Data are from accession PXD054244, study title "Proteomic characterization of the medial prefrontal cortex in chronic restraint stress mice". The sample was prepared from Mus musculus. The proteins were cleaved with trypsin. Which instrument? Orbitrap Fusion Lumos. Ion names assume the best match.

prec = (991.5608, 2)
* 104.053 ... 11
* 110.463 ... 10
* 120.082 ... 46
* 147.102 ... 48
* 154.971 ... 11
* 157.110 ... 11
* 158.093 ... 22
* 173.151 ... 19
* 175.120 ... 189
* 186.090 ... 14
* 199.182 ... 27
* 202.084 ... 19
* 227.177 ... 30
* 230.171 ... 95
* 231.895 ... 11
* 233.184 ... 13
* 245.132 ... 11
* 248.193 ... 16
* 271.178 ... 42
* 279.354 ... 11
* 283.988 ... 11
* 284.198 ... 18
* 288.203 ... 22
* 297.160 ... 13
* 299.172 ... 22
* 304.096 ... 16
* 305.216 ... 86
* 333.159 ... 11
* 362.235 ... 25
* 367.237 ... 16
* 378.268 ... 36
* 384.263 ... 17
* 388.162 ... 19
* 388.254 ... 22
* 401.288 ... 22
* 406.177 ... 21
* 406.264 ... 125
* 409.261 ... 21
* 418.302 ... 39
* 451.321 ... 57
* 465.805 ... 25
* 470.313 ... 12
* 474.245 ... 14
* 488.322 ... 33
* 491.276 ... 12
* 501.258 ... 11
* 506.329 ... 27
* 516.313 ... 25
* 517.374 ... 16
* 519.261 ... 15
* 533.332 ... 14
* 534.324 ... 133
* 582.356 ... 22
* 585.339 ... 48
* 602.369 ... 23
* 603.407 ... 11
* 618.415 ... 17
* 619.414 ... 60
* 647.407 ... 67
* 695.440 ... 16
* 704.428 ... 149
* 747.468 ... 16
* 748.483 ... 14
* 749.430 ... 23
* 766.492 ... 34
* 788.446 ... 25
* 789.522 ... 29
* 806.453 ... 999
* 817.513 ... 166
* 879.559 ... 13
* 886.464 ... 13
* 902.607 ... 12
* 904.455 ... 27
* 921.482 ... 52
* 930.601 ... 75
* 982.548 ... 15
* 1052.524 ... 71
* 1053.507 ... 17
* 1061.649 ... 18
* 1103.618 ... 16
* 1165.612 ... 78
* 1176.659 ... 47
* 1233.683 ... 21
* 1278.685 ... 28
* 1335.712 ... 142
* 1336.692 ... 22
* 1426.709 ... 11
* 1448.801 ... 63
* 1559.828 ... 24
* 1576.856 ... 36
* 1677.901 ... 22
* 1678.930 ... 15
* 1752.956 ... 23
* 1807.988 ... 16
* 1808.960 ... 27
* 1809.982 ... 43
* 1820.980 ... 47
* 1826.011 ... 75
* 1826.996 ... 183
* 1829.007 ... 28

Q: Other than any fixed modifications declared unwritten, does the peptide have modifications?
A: Yes. The peptide carries the following: a TMTpro tag on the N-terminus.

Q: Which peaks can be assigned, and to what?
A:
175.120 → y1
288.203 → y2
401.288 → y3
488.322 → y4
602.369 → y5
749.430 → y6
806.453 → y7
921.482 → y8
1052.524 → y9
1165.612 → y10
1278.685 → y11
1335.712 → y12
1448.801 → y13
1576.856 → y14
406.264 → b1
534.324 → b2
647.407 → b3
704.428 → b4
817.513 → b5
930.601 → b6
1061.649 → b7
1176.659 → b8
1233.683 → b9
1807.988 → b14
157.110 → y1-H2O
158.093 → y1-NH3
271.178 → y2-NH3
384.263 → y3-NH3
470.313 → y4-H2O
585.339 → y5-NH3
788.446 → y7-H2O
904.455 → y8-NH3
1559.828 → y14-NH3
516.313 → b2-H2O
1677.901 → b13-NH3
378.268 → a1
506.329 → a2
619.414 → a3
789.522 → a5
902.607 → a6
982.548 → prec-H2O++
199.182 → int. LL-CO
202.084 → int. NS
227.177 → int. LL
245.132 → int. LM
284.198 → int. LGL
299.172 → int. QLG
304.096 → int. MDG
104.053 → immonium M
120.082 → immonium F
305.216 → tag ion

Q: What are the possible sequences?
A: (+304.21)-TQLGLLMDGFNSLLR 0.99

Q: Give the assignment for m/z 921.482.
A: Peak at m/z 921.482, assigned y8: the last 8 residues (DGFNSLLR), charge 1+.

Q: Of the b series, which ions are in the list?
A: b1, b2, b3, b4, b5, b6, b7, b8, b9 and b14.

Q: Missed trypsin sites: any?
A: It has none.